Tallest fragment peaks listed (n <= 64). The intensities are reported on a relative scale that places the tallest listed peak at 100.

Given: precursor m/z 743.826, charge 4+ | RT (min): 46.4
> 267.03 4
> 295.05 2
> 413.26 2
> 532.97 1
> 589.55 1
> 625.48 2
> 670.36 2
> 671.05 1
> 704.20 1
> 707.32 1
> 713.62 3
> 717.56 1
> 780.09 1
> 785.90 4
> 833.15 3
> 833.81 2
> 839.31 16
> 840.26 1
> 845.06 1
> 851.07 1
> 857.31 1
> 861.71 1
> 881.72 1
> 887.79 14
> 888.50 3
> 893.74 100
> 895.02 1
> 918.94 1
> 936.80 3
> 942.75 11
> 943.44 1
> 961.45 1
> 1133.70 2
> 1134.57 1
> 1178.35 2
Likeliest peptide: FFYC(cam)TDSSKDTEKEC(cam)IGNYVDHEK (high)
Chemical formula: C128H186N32O46S2; Bonds covered: 4 of 23; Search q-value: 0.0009; Order not fixed by the main ion series: T5-D6, S7-K24
Ion assignments:
> 267.03 4 <a2>
> 295.05 2 <n/a>
> 413.26 2 <n/a>
> 532.97 1 <n/a>
> 589.55 1 <n/a>
> 625.48 2 <n/a>
> 670.36 2 <n/a>
> 671.05 1 <n/a>
> 704.20 1 <n/a>
> 707.32 1 <n/a>
> 713.62 3 <y18+++>
> 717.56 1 <n/a>
> 780.09 1 <n/a>
> 785.90 4 <y20+++>
> 833.15 3 <y21-H2O+++>
> 833.81 2 <n/a>
> 839.31 16 <y21+++>
> 840.26 1 <n/a>
> 845.06 1 <n/a>
> 851.07 1 <n/a>
> 857.31 1 <n/a>
> 861.71 1 <n/a>
> 881.72 1 <n/a>
> 887.79 14 <y22-H2O+++ or y22-NH3+++>
> 888.50 3 <n/a>
> 893.74 100 <y22+++>
> 895.02 1 <n/a>
> 918.94 1 <n/a>
> 936.80 3 <n/a>
> 942.75 11 <y23+++ or b23+++>
> 943.44 1 <n/a>
> 961.45 1 <n/a>
> 1133.70 2 <n/a>
> 1134.57 1 <n/a>
> 1178.35 2 <y20++>

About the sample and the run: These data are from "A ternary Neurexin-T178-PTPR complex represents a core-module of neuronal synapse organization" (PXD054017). The study's record names Mus musculus and Rattus norvegicus. Multi-epitope affinity purifications with many antibodies against synaptic proteins, using solubilized mouse brain membranes, were analysed by label-free MS to map trans-synaptic protein networks; IgG and target-knockout APs serve as negative controls. Knockdown of the tetraspanin T178B in cultured neurons tested its role in the Neurexin-T178-PTPR core module. Sample conditions: material: brain membrane fraction; treatment: affinity purification with anti-CAC1E; method: Orbitrap Elite, CID top10. Enzymatic digestion was performed using trypsin. Peptide fragmentation: CID. Fragment masses are of low resolution, good to about 0.5 m/z.